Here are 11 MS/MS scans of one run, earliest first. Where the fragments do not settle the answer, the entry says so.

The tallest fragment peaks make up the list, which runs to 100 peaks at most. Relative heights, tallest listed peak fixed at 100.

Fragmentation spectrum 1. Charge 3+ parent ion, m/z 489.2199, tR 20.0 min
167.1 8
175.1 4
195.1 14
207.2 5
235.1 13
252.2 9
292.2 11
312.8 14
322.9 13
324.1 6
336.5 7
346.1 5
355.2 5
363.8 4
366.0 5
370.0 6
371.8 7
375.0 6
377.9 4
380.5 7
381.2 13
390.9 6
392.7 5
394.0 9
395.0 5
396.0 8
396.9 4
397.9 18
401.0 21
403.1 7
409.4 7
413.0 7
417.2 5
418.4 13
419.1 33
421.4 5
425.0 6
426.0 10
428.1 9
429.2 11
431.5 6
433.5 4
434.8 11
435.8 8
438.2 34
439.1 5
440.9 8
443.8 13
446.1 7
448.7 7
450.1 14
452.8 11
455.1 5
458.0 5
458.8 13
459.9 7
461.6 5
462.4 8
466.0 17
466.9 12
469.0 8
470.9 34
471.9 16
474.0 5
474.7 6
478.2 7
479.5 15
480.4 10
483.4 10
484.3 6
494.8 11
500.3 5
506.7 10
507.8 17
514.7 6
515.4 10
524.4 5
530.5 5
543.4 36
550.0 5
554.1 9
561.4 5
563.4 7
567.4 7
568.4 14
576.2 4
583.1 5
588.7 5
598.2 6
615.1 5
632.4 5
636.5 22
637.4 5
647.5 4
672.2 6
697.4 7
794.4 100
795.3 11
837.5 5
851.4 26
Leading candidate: GHADPH(+57.02)PETYER, 0.55; else GH(+57.02)ADPHPETYER, 0.10; else (+57.02)-GHADPHPETYER, 0.05
Too few site-determining ions to place the modification firmly.
Interpreted peaks (best match):
175.1  y1
568.4  y4
697.4  y5
794.4  y6
397.9  y6 2+
494.8  y7 2+
543.4  y8 2+
636.5  y10 2+
195.1  b2
381.2  b4
478.2  b5
440.9  b8-H2O 2+
167.1  a2
483.4  precursor-H2O 3+
795.3  y6 M+1

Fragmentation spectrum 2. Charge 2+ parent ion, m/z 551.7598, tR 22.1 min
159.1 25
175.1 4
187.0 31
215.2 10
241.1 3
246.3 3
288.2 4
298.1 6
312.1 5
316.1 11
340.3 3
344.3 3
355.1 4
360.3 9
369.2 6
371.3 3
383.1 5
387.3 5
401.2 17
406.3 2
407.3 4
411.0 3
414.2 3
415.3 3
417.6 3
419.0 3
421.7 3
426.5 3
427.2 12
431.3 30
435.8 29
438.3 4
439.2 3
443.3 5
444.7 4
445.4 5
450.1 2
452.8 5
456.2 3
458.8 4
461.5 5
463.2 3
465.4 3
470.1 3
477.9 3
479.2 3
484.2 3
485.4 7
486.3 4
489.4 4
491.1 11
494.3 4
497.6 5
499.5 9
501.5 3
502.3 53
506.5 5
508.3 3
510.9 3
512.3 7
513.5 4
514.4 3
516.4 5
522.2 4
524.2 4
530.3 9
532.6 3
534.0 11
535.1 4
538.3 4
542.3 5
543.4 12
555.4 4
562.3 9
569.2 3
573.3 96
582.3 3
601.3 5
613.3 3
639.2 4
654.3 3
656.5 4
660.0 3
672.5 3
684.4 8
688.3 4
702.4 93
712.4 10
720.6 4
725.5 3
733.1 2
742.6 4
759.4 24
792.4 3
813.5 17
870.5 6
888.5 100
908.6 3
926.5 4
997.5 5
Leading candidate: DVE(+57.02)EAAANAR, 0.75
Interpreted peaks:
175.1  y1
246.3  y2
360.3  y3
431.3  y4
502.3  y5
573.3  y6
702.4  y7
888.5  y8
215.2  b2
401.2  b3
530.3  b4
601.3  b5
414.2  y4-NH3
684.4  y7-H2O
435.8  y8-H2O 2+
383.1  b3-H2O
512.3  b4-H2O
654.3  b6-H2O
187.0  a2

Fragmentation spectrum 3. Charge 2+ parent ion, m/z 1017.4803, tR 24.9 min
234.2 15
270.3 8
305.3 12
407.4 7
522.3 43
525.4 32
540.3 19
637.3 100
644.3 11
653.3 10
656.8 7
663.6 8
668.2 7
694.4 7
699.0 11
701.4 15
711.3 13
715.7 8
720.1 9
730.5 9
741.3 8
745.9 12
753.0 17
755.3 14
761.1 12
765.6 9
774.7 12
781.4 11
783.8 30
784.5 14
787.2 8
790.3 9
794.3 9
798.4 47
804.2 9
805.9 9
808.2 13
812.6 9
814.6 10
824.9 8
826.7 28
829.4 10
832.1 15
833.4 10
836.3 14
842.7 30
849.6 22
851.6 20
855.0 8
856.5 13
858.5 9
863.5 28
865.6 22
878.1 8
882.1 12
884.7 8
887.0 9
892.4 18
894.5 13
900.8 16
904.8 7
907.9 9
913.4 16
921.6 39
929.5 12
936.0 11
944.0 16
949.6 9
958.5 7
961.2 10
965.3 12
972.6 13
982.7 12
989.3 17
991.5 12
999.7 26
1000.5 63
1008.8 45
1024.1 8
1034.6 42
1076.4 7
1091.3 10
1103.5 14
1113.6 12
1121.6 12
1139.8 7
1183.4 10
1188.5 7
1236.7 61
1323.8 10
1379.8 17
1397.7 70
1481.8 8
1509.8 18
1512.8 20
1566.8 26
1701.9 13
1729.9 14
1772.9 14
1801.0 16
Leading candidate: LRHDN(+0.98)GNIISDSGEGYASK, 0.98
Molecular formula: C84H132N26O33
Interpreted peaks:
234.2  y2
305.3  y3
525.4  y5
798.4  y8
913.4  y9
1000.5  y10
1113.6  y11
1397.7  y14
1512.8  y15
814.6  y16 2+
961.2  y18 2+
270.3  b2
407.4  b3
522.3  b4
637.3  b5
921.6  b8
1034.6  b9
1121.6  b10
1236.7  b11
1323.8  b12
1509.8  b14
1566.8  b15
1729.9  b16
1801.0  b17
1481.8  a14
1701.9  a16
1772.9  a17
1008.8  precursor-H2O 2+

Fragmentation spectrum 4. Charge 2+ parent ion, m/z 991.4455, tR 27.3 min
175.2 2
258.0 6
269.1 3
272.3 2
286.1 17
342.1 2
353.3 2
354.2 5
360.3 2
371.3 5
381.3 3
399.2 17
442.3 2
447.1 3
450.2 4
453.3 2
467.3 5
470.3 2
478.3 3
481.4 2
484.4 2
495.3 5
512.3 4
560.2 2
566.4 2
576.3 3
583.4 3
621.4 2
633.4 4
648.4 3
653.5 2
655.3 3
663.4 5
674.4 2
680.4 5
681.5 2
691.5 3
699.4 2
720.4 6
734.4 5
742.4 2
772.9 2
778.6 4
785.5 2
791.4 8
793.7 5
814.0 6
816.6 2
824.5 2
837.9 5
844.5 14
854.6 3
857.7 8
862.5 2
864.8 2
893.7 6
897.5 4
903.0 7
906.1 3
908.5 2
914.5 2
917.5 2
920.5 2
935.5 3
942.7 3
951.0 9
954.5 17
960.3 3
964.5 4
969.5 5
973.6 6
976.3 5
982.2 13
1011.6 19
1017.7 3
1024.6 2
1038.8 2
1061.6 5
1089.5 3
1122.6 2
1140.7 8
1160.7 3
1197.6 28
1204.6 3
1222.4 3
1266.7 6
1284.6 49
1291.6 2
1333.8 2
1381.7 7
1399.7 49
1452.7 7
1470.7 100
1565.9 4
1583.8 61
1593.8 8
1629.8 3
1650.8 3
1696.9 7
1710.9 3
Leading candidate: NGNIIADSGE(+57.02)GYASESNAR, 0.50; else NGNIIADSGEGYASE(+57.02)SNAR, 0.20
Too few site-determining ions to place the modification firmly.
Interpreted peaks (best match):
175.2  y1
360.3  y3
576.3  y5
663.4  y6
734.4  y7
897.5  y8
954.5  y9
1140.7  y10
1197.6  y11
1284.6  y12
1399.7  y13
1470.7  y14
1583.8  y15
1696.9  y16
286.1  b3
399.2  b4
512.3  b5
583.4  b6
785.5  b8
1122.6  y10-H2O
1266.7  y12-H2O
1381.7  y13-H2O
1452.7  y14-H2O
1565.9  y15-H2O
269.1  b3-NH3
381.3  b4-H2O
495.3  b5-NH3
566.4  b6-NH3
680.4  b7-H2O
824.5  b9-H2O
1011.6  b10-NH3
371.3  a4
484.4  a5
982.2  precursor-H2O 2+

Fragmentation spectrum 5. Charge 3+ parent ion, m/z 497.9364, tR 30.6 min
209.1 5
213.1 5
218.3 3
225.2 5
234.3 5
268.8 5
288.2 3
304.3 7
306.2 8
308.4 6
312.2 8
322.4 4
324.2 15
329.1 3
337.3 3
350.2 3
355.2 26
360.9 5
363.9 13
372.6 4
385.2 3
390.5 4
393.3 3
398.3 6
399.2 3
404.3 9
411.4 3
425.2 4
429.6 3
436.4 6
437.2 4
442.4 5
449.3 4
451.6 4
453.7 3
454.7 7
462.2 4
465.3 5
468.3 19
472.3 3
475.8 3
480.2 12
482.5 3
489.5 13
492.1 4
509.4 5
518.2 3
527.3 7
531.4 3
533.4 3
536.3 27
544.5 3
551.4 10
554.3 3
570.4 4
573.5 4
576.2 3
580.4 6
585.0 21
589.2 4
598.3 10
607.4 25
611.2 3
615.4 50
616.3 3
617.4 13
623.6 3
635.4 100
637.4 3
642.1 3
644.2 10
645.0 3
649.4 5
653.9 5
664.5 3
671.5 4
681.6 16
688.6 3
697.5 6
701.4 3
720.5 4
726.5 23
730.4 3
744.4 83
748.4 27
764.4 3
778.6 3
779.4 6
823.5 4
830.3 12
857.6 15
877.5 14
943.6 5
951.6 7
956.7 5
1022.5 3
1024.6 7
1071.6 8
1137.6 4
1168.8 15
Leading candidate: VSHPDVIQ(+0.98)FLHAK, 0.50; else VSHPDVIQ(+0.98)FIHAK, 0.50
I/L variants: identical fragment masses.
Interpreted peaks (best match):
355.2  y3
468.3  y4
615.4  y5
744.4  y6
857.6  y7
1071.6  y9
1168.8  y10
585.0  y10 2+
324.2  b3
635.4  b6
748.4  b7
877.5  b8
1024.6  b9
1137.6  b10
598.3  y5-NH3
306.2  b3-H2O
518.2  b5-H2O
617.4  b6-H2O
730.4  b7-H2O
536.3  b5 or y9 2+
616.3  y5 M+1

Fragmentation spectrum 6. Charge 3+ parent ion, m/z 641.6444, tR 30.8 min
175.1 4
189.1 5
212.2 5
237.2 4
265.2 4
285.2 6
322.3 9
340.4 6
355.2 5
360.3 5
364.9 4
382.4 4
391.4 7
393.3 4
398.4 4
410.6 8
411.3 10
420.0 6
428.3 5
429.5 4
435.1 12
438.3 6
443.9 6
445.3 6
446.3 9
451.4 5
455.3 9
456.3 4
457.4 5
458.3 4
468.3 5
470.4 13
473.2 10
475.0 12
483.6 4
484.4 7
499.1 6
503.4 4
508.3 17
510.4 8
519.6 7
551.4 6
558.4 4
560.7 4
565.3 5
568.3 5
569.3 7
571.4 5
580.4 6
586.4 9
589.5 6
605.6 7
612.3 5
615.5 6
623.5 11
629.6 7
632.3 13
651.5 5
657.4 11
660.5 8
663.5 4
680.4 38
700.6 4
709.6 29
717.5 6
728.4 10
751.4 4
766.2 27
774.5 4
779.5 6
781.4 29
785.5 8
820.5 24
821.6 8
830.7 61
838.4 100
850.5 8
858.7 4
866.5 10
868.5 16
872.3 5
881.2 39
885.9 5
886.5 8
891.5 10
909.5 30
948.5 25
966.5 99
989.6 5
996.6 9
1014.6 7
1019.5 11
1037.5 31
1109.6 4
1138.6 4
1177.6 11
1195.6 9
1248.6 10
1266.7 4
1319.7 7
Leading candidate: TSNGLLAAGTAGAGTD(+57.02)GEFR, 0.45; else TSNGLLAAGTAGAGTDGE(+57.02)FR, 0.30
Too few site-determining ions to place the modification firmly.
Interpreted peaks (best match):
175.1  y1
322.3  y2
451.4  y3
508.3  y4
680.4  y5
781.4  y6
838.4  y7
909.5  y8
966.5  y9
1037.5  y10
1138.6  y11
1195.6  y12
1266.7  y13
189.1  b2
360.3  b4
473.2  b5
586.4  b6
657.4  b7
728.4  b8
785.5  b9
886.5  b10
443.9  b10 2+
1014.6  b12
820.5  y7-H2O
891.5  y8-H2O
948.5  y9-H2O
1019.5  y10-H2O
1177.6  y12-H2O
1248.6  y13-H2O
1319.7  y14-H2O
660.5  y14-H2O 2+
285.2  b3-H2O
568.3  b6-H2O
569.3  b6-NH3
435.1  b10-H2O 2+
470.4  b11-H2O 2+
996.6  b12-H2O
455.3  b5-H2O or y8 2+
821.6  y7-H2O M+1

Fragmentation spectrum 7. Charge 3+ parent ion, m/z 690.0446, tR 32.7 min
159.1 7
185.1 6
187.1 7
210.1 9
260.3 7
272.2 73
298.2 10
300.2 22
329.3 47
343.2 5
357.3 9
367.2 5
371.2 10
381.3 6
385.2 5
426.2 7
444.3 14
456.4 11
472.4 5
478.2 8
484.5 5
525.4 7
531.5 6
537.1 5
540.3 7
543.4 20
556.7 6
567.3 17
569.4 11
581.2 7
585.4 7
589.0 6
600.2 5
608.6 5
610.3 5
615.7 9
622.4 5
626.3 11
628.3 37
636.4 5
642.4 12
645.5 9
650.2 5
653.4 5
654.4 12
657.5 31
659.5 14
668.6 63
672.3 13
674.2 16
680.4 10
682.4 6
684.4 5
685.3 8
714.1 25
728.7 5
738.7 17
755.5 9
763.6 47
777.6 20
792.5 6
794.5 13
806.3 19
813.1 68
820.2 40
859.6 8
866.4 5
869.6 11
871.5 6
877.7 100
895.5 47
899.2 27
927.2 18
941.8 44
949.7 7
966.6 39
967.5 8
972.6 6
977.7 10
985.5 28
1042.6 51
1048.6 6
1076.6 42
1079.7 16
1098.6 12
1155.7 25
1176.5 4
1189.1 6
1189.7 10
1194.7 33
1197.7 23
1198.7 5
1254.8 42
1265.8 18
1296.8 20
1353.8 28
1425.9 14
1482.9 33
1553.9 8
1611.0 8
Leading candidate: SVKEVVLPFD(+57.02)RLPGSDPR, 0.65
Interpreted peaks:
272.2  y2
628.3  y6
371.2  y7 2+
357.3  y9 3+
657.5  y11 2+
714.1  y12 2+
763.6  y13 2+
813.1  y14 2+
877.7  y15 2+
585.4  y15 3+
941.8  y16 2+
187.1  b2
444.3  b4
543.4  b5
642.4  b6
755.5  b7
899.2  b16 2+
610.3  y6-H2O
298.2  b3-NH3
426.2  b4-H2O
525.4  b5-H2O
159.1  a2

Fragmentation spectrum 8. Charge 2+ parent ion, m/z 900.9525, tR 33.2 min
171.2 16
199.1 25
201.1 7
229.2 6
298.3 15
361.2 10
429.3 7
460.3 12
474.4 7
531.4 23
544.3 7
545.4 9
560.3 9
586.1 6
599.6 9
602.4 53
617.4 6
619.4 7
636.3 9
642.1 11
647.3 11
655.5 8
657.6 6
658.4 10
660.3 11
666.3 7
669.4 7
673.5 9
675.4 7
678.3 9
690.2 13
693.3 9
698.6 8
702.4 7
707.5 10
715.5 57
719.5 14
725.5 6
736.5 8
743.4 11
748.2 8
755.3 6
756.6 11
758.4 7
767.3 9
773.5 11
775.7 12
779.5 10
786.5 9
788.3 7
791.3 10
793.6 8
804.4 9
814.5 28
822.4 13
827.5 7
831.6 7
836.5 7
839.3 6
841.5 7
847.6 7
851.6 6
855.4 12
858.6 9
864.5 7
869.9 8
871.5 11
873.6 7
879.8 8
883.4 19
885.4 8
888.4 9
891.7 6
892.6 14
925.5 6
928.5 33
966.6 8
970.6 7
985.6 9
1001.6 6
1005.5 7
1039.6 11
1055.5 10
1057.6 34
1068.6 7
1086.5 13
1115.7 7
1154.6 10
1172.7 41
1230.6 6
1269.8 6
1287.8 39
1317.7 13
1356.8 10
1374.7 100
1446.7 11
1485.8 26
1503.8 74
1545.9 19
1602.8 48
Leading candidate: VVVESDDENVIAAVE(+57.02)R, 0.75
Interpreted peaks:
361.2  y2
460.3  y3
531.4  y4
602.4  y5
715.5  y6
814.5  y7
928.5  y8
1057.6  y9
1172.7  y10
1287.8  y11
1374.7  y12
1503.8  y13
1602.8  y14
851.6  y15 2+
199.1  b2
298.3  b3
873.6  b8
1086.5  b10
1039.6  y9-H2O
1154.6  y10-H2O
1269.8  y11-H2O
1485.8  y13-H2O
855.4  b8-H2O
970.6  b9-NH3
1068.6  b10-H2O
171.2  a2

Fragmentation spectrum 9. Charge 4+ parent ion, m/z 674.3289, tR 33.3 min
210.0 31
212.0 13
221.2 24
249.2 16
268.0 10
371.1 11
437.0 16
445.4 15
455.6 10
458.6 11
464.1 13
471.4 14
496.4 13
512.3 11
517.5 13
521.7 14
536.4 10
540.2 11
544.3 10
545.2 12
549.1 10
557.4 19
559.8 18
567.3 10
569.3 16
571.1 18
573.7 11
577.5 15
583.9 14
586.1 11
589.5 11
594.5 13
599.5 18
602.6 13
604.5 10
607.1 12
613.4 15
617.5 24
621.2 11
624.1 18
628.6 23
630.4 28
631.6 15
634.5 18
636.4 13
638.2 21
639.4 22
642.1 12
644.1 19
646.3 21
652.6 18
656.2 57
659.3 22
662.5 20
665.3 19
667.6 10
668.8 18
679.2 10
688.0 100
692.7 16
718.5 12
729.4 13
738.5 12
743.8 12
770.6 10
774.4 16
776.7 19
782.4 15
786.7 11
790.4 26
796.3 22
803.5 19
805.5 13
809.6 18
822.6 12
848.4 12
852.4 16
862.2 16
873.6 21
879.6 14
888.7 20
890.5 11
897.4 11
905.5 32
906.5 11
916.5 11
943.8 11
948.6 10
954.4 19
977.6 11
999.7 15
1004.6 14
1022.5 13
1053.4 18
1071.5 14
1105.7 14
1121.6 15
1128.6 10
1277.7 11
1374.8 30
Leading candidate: TFVGC(+57.02)KIEDAPTPGDTVDMYVLHK picked at isotope +1, 0.99
Molecular formula: C119H185N29O38S2
Interpreted peaks:
496.4  y4
659.3  y5
790.4  y6
905.5  y7
1004.6  y8
1105.7  y9
1277.7  y11
1374.8  y12
688.0  y12 2+
738.5  y13 2+
822.6  y15 2+
249.2  b2
1121.6  b10
221.2  a2
906.5  y7 M+1

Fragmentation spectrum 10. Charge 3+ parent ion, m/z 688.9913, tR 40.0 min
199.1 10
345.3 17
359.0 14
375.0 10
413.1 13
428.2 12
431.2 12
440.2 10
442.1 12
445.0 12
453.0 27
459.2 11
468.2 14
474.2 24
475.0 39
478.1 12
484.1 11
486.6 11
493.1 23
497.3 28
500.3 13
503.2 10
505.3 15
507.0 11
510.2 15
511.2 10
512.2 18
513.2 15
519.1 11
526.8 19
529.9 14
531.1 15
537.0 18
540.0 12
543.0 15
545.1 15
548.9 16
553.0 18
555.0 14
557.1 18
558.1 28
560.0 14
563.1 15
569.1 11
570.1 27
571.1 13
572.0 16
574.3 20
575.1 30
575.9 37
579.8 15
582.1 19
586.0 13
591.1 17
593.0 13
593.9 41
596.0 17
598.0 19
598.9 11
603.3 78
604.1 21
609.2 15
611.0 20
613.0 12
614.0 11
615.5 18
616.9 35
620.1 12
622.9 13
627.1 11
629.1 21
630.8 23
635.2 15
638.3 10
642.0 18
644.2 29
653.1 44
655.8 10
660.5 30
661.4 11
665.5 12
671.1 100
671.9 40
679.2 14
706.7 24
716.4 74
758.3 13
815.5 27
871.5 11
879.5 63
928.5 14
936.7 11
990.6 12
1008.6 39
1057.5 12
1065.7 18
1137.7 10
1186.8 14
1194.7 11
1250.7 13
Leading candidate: VVEDDAE(+57.02)LEEYIEEAVR, 0.25; else VVEDDAELE(+57.02)EYIEEAVR, 0.20; else VVED(+57.02)DAELEEYIEEAVR, 0.10; else VVE(+57.02)DDAELEEYIEEAVR, 0.10
Too few site-determining ions to place the modification firmly.
Interpreted peaks (best match):
345.3  y3
474.2  y4
603.3  y5
716.4  y6
879.5  y7
1008.6  y8
1250.7  y10
199.1  b2
815.5  b7
928.5  b8
1057.5  b9
593.9  b10 2+
616.9  y10-H2O 2+
604.1  y5 M+1

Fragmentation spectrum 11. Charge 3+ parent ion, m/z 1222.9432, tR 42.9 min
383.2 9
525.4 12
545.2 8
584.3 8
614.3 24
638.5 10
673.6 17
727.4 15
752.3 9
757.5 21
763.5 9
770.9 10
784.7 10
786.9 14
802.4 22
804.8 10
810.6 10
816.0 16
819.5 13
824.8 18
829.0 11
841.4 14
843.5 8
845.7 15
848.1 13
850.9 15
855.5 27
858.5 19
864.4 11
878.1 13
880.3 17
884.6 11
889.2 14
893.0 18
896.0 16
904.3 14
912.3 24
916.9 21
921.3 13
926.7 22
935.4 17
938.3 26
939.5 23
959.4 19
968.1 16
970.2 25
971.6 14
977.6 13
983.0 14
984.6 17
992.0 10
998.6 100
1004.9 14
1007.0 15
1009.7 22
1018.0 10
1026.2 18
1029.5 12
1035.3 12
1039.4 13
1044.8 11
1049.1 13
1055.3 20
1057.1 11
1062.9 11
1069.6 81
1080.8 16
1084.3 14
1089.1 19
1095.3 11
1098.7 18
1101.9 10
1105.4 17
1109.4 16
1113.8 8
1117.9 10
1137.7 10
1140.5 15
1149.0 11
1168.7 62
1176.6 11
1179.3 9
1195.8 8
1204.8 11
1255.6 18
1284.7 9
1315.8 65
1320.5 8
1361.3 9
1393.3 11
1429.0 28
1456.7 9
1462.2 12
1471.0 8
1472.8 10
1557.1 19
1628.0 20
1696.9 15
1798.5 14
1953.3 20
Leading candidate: SVPTDNAD(+57.02)LGATALDSEPEVAQLFVAPVEGAGLAER, 0.15; else (+57.02)-SVPTDNADLGATALDSEPEVAQLFVAPVEGAGLAER, 0.05; else SVPTD(+57.02)NADLGATALDSEPEVAQLFVAPVEGAGLAER, 0.05
Too few site-determining ions to place the modification firmly.
Interpreted peaks (best match):
545.2  y5
673.6  y7
802.4  y8
998.6  y10
1069.6  y11
1168.7  y12
1315.8  y13
1429.0  y14
1628.0  y16
1953.3  y19
614.3  b6
1098.7  b11
1176.6  b23 2+
1696.9  b17-H2O

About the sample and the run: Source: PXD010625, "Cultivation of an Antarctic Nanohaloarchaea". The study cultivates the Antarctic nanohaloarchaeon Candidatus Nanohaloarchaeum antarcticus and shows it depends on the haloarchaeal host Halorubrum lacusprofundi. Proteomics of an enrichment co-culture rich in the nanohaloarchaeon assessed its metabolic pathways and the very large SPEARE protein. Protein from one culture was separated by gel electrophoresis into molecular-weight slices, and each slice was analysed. The sample: run type: fraction series; organism: Candidatus Nanohaloarchaeum antarcticus with Halorubrum lacusprofundi (enrichment co-culture); material: cells (whole cell protein extract); extract: SDS-PAGE gel slice, in-gel trypsin digest; fraction: gel slice 175-315 kDa. The peptides result from digestion with trypsin. The instrument was Orbitrap Fusion Lumos. Low-resolution MS/MS; allow 0.5 m/z on fragment masses.